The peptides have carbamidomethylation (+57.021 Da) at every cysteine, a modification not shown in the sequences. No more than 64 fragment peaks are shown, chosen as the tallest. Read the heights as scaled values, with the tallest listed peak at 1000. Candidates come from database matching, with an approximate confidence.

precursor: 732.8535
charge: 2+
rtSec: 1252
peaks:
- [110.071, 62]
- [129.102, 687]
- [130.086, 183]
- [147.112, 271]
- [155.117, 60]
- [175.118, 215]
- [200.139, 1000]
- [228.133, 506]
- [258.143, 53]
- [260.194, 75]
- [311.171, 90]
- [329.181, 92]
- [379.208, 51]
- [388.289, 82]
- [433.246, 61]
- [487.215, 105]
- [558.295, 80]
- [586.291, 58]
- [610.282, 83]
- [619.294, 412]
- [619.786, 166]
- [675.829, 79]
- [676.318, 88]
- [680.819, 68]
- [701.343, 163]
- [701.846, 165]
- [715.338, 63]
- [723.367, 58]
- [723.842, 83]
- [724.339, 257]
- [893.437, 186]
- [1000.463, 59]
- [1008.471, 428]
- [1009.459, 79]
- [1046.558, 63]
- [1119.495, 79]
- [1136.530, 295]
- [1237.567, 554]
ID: NLTQDCSEEKLK
Posterior probability: 0.99
PTMs: only the fixed ones | Molecular formula: C59H101N17O24S | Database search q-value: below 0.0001 | Precursor neutral mass: 1463.692 Da
Peak identities: y1 +K 147.112; y2 +L 260.194; y3 +K 388.289; y7 893.437; y8 +D 1008.471; y9 +Q 1136.530; y10 +T 1237.567; y10 2+ 619.294; y11 2+ +L 675.829; b2 +NL 228.133; b3 +T 329.181; y1-H2O 129.102; y1-NH3 130.086; y9-NH3 1119.495; y10-H2O 2+ 610.282; b3-H2O 311.171; a2 200.139; prec-H2O 2+ 723.842; prec-NH3 2+ 724.339; internal EK 258.143

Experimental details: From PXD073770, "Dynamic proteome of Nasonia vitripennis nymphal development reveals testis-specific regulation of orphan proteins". Species: Nasonia vitripennis. Cleavage enzyme: trypsin. Acquisition instrument: Q Exactive HF.